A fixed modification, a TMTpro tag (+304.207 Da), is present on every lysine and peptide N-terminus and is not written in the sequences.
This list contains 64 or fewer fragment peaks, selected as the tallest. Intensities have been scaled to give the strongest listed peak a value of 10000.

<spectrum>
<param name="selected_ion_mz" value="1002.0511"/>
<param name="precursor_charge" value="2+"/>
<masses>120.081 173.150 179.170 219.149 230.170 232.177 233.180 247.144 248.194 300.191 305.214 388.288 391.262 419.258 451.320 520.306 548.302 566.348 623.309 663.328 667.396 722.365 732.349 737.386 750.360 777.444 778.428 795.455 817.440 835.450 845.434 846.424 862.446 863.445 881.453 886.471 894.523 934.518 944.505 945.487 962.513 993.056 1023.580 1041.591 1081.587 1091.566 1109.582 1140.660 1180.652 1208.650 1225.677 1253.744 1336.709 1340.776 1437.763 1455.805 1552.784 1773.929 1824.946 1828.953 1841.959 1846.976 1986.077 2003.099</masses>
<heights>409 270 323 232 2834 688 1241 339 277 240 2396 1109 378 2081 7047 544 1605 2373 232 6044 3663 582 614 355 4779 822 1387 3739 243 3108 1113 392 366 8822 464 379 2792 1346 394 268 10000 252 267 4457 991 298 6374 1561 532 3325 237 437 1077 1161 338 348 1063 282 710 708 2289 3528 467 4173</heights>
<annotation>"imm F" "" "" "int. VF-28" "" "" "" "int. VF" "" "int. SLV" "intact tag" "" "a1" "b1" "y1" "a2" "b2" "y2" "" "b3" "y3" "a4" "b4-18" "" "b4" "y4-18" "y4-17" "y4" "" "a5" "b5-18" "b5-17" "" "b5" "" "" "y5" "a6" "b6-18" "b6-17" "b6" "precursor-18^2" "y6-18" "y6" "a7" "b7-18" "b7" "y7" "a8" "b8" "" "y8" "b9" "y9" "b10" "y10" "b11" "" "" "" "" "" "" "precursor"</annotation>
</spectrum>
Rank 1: NEDSLVFVQTDK (99%)
Chemical formula: C76[13C]14H145N17[15N]4O29; Theoretical neutral mass: 2002.0868 Da; Error: +0.4 ppm; Intensity explained: 85%; Cleavages seen: 11 of 11; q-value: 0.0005; From protein: Alpha-2-macroglobulin (A2M, P01023); Location: 124-135; Measured neutral mass: 2002.088 Da

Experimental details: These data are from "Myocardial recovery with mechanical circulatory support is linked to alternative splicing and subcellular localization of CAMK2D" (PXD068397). The sample was prepared from Homo sapiens. Cleaved with trypsin. Instrument for these spectra: Q Exactive HF-X. Fragment m/z values are singly charged equivalents where a charge could be assigned, and as recorded otherwise.